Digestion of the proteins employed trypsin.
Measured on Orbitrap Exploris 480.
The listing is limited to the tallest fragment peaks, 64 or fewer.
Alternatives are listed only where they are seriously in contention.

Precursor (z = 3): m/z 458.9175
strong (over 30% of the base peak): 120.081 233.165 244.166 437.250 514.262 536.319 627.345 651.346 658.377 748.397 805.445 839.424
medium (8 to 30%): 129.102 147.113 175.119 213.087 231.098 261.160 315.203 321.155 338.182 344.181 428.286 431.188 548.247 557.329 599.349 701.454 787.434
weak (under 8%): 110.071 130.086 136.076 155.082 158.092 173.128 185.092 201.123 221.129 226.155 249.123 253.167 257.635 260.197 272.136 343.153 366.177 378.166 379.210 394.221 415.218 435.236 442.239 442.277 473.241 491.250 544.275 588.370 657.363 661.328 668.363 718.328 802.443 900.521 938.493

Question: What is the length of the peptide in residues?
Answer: It contains 11 residues.

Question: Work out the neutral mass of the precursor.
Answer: From (m/z − 1.00728) × 3 we get 1373.731 Da.

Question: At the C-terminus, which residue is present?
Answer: Arginine, i.e. R.

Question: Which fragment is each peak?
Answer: 136.076 Y immonium, 158.092 y(1)-NH3, 175.119 y(1), 185.092 internal PD-CO, 213.087 internal PD, 249.123 b(4)-NH3^2, 253.167 b(2)-NH3, 257.635 b(4)^2, 321.155 y(2)-NH3, 338.182 y(2), 437.250 y(3), 514.262 b(4), 536.319 y(4), 544.275 y(9)-H2O^2, 599.349 a(5), 627.345 b(5), 651.346 y(5), 748.397 y(6), 839.424 b(7), 938.493 b(8)

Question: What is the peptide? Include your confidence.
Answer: IREDLPDVVYR
Confidence: secure

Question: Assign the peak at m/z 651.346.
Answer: The ion y(5) accounts for m/z 651.346: the last 5 residues (DVVYR), charge 1+.

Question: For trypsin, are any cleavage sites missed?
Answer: The count is 1, after R2.